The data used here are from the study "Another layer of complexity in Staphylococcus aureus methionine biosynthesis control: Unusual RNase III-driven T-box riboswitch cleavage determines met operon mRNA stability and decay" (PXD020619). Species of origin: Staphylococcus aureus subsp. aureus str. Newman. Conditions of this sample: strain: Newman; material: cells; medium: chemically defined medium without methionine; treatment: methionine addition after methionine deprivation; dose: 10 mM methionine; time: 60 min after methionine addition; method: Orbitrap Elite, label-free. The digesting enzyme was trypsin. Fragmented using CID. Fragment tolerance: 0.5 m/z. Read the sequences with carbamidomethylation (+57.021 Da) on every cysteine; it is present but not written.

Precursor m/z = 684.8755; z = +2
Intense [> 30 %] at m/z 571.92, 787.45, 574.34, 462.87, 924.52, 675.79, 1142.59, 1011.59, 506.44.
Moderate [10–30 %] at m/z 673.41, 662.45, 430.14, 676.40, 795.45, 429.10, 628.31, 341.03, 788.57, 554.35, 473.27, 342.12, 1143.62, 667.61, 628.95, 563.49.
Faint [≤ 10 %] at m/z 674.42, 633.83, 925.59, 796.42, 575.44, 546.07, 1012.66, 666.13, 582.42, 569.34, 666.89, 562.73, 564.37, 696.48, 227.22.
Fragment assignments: [(227.22, "b2+"), (462.87, "y8++"), (473.27, "y4+"), (506.44, "y9++"), (554.35, "a5+"), (562.73, "y10-H2O++"), (571.92, "y10++"), (574.34, "y5+"), (575.44, "y5+ isotope"), (582.42, "b5+"), (628.31, "y11++"), (673.41, "y6+"), (674.42, "y6+ isotope"), (675.79, "precursor-H2O++"), (696.48, "b6+"), (787.45, "y7+"), (788.57, "y7+ isotope"), (795.45, "b7+"), (796.42, "b7+ isotope"), (924.52, "y8+"), (925.59, "y8+ isotope"), (1011.59, "y9+"), (1012.66, "y9+ isotope"), (1142.59, "y10+"), (1143.62, "y10+ isotope")]
Best candidate: IIMSHNVTAQVR
ID confidence: 0.99
Calculated monoisotopic mass: 1367.7344 Da; Bonds covered: 8 of 11; Protein match: Adapter protein MecA (mecA, A6QFK8); Taxon: Staphylococcus aureus; Order taken from the database: A9-R12